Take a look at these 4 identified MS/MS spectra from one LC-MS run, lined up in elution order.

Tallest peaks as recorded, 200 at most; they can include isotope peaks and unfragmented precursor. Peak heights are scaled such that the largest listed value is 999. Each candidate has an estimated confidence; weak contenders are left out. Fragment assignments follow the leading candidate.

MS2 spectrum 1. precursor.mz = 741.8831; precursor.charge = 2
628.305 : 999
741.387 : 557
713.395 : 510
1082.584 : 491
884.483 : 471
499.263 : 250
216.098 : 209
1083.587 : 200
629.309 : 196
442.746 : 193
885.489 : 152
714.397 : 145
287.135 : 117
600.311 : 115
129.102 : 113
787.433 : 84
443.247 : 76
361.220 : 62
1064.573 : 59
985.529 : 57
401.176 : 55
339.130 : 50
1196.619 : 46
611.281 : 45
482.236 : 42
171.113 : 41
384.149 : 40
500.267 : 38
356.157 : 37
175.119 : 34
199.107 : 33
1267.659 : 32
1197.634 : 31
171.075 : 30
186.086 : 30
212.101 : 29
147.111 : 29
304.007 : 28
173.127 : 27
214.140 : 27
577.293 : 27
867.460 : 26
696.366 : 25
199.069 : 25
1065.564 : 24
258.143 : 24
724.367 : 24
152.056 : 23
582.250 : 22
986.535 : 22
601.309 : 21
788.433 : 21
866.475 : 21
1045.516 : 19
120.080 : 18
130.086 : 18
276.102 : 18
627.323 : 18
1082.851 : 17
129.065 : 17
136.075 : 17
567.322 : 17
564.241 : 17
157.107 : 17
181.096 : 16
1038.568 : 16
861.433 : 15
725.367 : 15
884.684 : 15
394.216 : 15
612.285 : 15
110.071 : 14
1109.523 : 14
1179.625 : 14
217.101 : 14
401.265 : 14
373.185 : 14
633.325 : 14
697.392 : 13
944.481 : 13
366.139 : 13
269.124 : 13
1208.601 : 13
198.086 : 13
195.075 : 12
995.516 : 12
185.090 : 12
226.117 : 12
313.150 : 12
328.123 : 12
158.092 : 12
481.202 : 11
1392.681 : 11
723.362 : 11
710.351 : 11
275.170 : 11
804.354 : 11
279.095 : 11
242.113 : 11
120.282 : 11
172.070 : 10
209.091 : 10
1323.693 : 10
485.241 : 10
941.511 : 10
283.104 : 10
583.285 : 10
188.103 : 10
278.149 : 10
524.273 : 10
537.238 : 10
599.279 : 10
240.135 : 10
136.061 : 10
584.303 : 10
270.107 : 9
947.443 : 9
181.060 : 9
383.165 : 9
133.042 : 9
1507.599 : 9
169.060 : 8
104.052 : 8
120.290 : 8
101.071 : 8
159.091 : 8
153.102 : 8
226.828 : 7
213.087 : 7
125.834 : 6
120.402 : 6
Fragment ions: 175.119 y1 +R, 361.220 y3 +SV, 577.293 y5 +TD, 787.433 y7 +PI, 394.216 y7++, 884.483 y8 +P, 442.746 y8++, 985.529 y9 +T, 1082.584 y10 +P, 1196.619 y11 +N, 1267.659 y12 +A, 216.098 b2 +TN, 287.135 b3 +A, 401.176 b4 +N, 599.279 b6 +PT, 157.107 y1-H2O, 158.092 y1-NH3, 866.475 y8-H2O, 867.460 y8-NH3, 1064.573 y10-H2O, 1065.564 y10-NH3, 198.086 b2-H2O, 199.069 b2-NH3, 269.124 b3-H2O, 270.107 b3-NH3, 383.165 b4-H2O, 384.149 b4-NH3, 481.202 b5-NH3, 582.250 b6-NH3, 188.103 a2, 373.185 a4, 171.113 internal-PT-CO, 181.096 internal-PT-H2O, 186.086 internal-NA, 199.107 internal-PT, 212.101 internal-NP, 313.150 internal-NPT, 524.273 internal-PPITD, 217.101 b2 isotope, 443.247 y8++ isotope, 788.433 y7 isotope, 885.489 y8 isotope, 986.535 y9 isotope, 1083.587 y10 isotope
ID: TNANPTPPITDSVR
Reliability: 99%
Molecular formula: C62H103N19O23
Organism: Helicobacter cinaedi
Observed mass: 1481.752 Da

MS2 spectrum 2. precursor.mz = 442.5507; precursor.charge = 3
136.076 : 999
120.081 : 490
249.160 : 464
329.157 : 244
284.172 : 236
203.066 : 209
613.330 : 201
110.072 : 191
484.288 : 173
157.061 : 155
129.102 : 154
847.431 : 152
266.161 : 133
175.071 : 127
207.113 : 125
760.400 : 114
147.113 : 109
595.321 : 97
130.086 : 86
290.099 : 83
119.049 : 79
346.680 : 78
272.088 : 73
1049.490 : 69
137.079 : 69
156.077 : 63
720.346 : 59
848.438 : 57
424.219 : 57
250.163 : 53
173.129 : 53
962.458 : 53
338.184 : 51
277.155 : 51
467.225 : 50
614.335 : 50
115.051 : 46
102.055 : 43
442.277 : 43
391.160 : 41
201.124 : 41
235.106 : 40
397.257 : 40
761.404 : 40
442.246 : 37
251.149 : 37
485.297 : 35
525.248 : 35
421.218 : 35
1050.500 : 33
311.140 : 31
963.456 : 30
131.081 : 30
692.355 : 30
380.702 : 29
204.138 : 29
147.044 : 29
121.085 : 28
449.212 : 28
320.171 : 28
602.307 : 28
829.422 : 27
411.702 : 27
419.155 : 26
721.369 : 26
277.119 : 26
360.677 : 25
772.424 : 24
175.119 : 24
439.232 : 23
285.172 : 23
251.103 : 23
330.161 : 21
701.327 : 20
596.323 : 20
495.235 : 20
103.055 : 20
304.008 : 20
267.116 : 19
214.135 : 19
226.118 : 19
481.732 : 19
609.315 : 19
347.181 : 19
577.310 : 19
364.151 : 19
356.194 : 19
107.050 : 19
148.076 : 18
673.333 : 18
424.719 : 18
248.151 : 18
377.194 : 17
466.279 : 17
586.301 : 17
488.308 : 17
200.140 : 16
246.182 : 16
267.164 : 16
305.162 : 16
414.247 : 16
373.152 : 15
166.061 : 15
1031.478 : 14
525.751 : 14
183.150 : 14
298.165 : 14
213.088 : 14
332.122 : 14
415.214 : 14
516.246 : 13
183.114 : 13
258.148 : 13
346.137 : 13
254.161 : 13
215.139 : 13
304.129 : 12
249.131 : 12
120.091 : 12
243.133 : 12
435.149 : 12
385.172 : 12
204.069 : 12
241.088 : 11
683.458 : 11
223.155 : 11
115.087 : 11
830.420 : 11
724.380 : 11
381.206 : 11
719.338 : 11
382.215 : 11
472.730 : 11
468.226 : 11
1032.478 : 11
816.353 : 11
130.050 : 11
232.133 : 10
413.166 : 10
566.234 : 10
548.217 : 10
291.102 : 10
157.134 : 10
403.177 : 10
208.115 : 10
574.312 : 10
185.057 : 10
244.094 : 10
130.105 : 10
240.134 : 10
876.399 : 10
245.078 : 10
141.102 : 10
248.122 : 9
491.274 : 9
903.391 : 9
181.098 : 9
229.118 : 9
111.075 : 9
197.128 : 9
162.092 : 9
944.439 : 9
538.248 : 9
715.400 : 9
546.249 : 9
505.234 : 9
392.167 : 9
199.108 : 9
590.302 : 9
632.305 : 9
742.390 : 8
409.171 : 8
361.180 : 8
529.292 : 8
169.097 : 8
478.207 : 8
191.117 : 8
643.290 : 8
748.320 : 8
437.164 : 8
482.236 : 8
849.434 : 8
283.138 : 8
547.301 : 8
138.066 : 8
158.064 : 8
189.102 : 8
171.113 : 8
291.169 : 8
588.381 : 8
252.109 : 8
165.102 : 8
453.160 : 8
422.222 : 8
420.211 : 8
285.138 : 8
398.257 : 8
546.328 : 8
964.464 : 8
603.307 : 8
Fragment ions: 147.113 y1 +K, 284.172 y2 +H, 397.257 y3 +L, 484.288 y4 +S, 613.330 y5 +E, 760.400 y6 +F, 380.702 y6++, 847.431 y7 +S, 424.219 y7++, 962.458 y8 +D, 481.732 y8++, 1049.490 y9 +S, 525.248 y9++, 277.155 b2 +YI, 129.102 y1-H2O, 130.086 y1-NH3, 266.161 y2-H2O, 466.279 y4-H2O, 595.321 y5-H2O, 298.165 y5-H2O++, 742.390 y6-H2O, 829.422 y7-H2O, 415.214 y7-H2O++, 944.439 y8-H2O, 472.730 y8-H2O++, 1031.478 y9-H2O, 516.246 y9-H2O++, 249.160 a2, 173.129 internal-IS-CO, 175.071 internal-SD-CO, 183.114 internal-IS-H2O, 185.057 internal-SD-H2O, 201.124 internal-IS, 203.066 internal-SD, 207.113 internal-SF-CO, 223.155 internal-LH-CO, 235.106 internal-SF, 251.149 internal-LH, 272.088 internal-SDS-H2O, 277.119 internal-FE, 290.099 internal-SDS, 320.171 internal-SLH-H2O, 338.184 internal-SLH, 346.137 internal-SFE-H2O, 364.151 internal-SFE, 437.164 internal-SDSF, 467.225 internal-ESLH, 102.055 imm(E), 110.072 imm(H), 120.081 imm(F), 136.076 imm(Y), 111.075 imm(H) isotope, 121.085 imm(F) isotope, 130.105 y1-H2O isotope, 137.079 imm(Y) isotope, 204.069 internal-SD isotope, 208.115 internal-SF-CO isotope, 250.163 a2 isotope, 267.164 y2-H2O isotope, 285.172 y2 isotope, 291.102 internal-SDS isotope, 381.206 y6++ isotope, 398.257 y3 isotope, 424.719 y7++ isotope, 468.226 internal-ESLH isotope, 482.236 y8++ isotope, 525.751 y9++ isotope, 596.323 y5-H2O isotope, 614.335 y5 isotope, 761.404 y6 isotope, 830.420 y7-H2O isotope, 848.438 y7 isotope, 849.434 y7 2nd isotope, 963.456 y8 isotope, 964.464 y8 2nd isotope, 1032.478 y9-H2O isotope, 1050.500 y9 isotope
ID: YISDSFESLHK
Reliability: 99%
Molecular formula: C60H88N14O20
Organism: Helicobacter cinaedi
Observed mass: 1324.630 Da

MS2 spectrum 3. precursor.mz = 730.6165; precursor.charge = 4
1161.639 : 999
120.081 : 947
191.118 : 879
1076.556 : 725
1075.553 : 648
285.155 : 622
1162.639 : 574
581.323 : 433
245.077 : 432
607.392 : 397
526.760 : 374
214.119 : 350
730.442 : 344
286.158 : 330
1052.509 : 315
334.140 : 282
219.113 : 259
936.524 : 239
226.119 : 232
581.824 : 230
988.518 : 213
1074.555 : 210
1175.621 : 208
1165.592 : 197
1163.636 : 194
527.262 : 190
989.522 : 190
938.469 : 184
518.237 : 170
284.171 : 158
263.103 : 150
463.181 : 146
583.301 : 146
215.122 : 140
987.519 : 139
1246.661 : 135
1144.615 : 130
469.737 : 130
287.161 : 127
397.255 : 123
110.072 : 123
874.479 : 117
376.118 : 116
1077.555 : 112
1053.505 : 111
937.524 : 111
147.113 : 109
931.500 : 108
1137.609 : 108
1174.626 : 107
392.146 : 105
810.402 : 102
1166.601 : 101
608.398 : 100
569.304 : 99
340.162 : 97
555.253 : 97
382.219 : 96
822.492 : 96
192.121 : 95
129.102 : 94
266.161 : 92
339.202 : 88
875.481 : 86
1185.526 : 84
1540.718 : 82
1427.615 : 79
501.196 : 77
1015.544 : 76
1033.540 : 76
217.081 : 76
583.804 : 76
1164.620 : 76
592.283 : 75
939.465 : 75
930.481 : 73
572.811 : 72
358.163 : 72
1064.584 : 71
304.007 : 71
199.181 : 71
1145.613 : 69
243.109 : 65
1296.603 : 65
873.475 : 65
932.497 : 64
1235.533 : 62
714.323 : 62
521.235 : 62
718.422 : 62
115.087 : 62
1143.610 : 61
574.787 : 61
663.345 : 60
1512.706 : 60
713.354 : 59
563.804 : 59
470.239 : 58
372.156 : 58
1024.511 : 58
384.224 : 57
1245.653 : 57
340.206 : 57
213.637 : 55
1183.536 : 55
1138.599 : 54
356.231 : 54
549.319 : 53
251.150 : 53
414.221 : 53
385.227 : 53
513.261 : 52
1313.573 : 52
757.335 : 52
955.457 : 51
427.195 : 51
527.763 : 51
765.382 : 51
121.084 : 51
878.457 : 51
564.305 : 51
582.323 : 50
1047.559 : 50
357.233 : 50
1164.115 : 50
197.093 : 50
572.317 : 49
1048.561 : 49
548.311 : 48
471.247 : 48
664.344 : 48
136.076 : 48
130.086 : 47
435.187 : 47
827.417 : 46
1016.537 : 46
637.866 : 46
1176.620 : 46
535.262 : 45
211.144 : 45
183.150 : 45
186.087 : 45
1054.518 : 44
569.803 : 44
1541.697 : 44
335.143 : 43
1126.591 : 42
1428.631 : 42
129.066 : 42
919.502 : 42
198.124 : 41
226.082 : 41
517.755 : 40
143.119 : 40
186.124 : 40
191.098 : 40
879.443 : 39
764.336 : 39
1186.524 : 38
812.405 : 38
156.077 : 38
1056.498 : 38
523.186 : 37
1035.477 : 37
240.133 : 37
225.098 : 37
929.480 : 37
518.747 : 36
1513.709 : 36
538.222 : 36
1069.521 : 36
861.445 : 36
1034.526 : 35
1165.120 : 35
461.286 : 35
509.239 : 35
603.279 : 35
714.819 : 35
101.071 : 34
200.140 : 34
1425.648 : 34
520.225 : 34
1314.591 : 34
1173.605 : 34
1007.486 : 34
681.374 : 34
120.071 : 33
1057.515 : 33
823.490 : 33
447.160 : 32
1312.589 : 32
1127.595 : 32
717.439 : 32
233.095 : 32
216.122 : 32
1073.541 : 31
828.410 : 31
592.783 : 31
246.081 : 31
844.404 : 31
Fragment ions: 147.113 y1 +K, 284.171 y2 +H, 397.255 y3 +L, 607.392 y5 +PI, 936.524 y8 +NSQ, 1064.584 y9 +Q, 1161.639 y10 +P, 581.323 y10++, 637.866 y11++ +L, 219.113 b2 +AF, 334.140 b3 +D, 463.181 b4 +E, 129.102 y1-H2O, 130.086 y1-NH3, 266.161 y2-H2O, 718.422 y6-NH3, 919.502 y8-NH3, 1047.559 y9-NH3, 1144.615 y10-NH3, 572.317 y10-H2O++, 572.811 y10-NH3++, 757.335 b13-H2O++, 191.118 a2, 435.187 a4, 339.202 internal-LPQ, 340.162 internal-PQN, 376.118 internal-DEM, 382.219 internal-PQR, 392.146 internal-FDE, 427.195 internal-PQNS, 461.286 internal-PILH, 513.261 internal-MPQR, 523.186 internal-FDEM, 555.253 internal-PQNSQ, 101.071 imm(Q), 110.072 imm(H), 120.081 imm(F), 121.084 imm(F) isotope, 192.121 a2 isotope, 335.143 b3 isotope, 581.824 y10++ isotope, 582.323 y10++ 2nd isotope, 608.398 y5 isotope, 937.524 y8 isotope, 1048.561 y9-NH3 isotope, 1145.613 y10-NH3 isotope, 1162.639 y10 isotope, 1163.636 y10 2nd isotope
ID: AFDEMPQRPTTEQNLPQNSQPILHK
Reliability: 90%
Molecular formula: C126H199N37O41S
Organism: Helicobacter cinaedi
Observed mass: 2918.437 Da

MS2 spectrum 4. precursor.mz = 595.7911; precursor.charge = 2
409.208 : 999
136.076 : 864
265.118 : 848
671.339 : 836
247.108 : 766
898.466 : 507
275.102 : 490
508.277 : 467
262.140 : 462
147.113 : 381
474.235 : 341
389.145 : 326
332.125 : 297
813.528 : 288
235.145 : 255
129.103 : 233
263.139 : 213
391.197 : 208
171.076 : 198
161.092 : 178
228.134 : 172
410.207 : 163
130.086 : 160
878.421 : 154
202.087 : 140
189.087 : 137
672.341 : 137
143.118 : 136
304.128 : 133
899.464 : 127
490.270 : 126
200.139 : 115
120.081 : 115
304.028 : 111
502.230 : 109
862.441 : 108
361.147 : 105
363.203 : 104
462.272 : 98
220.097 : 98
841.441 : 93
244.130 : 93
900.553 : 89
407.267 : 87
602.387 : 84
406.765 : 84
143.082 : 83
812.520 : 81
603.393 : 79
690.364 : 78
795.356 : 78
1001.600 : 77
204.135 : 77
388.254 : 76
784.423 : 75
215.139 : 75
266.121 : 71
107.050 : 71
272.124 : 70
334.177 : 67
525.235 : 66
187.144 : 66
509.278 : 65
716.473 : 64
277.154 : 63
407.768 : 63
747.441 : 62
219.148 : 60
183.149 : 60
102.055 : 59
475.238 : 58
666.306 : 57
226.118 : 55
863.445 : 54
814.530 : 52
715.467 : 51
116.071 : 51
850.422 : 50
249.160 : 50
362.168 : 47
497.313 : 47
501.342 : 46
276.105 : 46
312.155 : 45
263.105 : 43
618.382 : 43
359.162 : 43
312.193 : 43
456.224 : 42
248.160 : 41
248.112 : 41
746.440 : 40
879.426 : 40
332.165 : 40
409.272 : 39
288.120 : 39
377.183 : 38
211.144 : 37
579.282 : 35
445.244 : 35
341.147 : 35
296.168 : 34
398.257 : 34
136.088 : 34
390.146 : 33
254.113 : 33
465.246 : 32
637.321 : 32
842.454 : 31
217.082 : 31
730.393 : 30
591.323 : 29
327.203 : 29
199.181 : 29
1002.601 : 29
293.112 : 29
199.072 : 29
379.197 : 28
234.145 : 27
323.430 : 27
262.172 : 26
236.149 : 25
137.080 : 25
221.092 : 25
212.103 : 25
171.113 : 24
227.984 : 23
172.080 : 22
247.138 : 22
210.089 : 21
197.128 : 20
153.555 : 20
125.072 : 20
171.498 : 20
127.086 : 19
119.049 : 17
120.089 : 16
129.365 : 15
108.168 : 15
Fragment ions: 147.113 y1 +K, 262.140 y2 +D, 409.208 y3 +F, 508.277 y4 +V, 671.339 y5 +Y, 784.423 y6 +I, 841.441 y7 +G, 898.466 y8 +G, 293.112 b2 +EY, 129.103 y1-H2O, 130.086 y1-NH3, 244.130 y2-H2O, 391.197 y3-H2O, 490.270 y4-H2O, 275.102 b2-H2O, 332.125 b3-H2O, 389.145 b4-H2O, 502.230 b5-H2O, 102.055 a1, 265.118 a2, 143.118 internal-GI-CO, 171.113 internal-GI, 221.092 internal-YG, 228.134 internal-GGI, 235.145 internal-YV-CO, 249.160 internal-IY-CO, 263.139 internal-YV, 277.154 internal-IY, 334.177 internal-GIY, 362.168 internal-VFD, 410.207 internal-YVF, 525.235 internal-YVFD, 120.081 imm(F), 136.076 imm(Y), 137.080 imm(Y) isotope, 236.149 internal-YV-CO isotope, 266.121 a2 isotope, 276.105 b2-H2O isotope, 390.146 b4-H2O isotope, 509.278 y4 isotope, 672.341 y5 isotope, 899.464 y8 isotope
ID: EYGGIYVFDK
Reliability: 99%
Molecular formula: C57H79N11O17
Organism: Helicobacter cinaedi
Observed mass: 1189.568 Da
Likely interfering peptide: TSTSPLTLALGK, 2+, precursor 594.85. Ions: 189.087 b2, 204.135 y2, 388.254 y4, 501.342 y5, 602.387 y6, 715.467 y7, 812.520 y8

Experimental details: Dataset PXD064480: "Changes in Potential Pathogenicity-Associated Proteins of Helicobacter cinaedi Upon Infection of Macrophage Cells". Organism(s): Helicobacter cinaedi CCUG 18818 = ATCC BAA-847. Proteome of Helicobacter cinaedi strain BAA-847 was profiled under standard culture conditions and after 24 h infection of M1-type macrophages derived from donor blood, to find proteins linked to pathogenicity and foam cell formation. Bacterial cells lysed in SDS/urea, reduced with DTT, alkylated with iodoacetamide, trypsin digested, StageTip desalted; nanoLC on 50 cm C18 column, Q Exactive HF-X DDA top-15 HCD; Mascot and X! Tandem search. The sample: strain: ATCC BAA-847. The sample was digested using trypsin.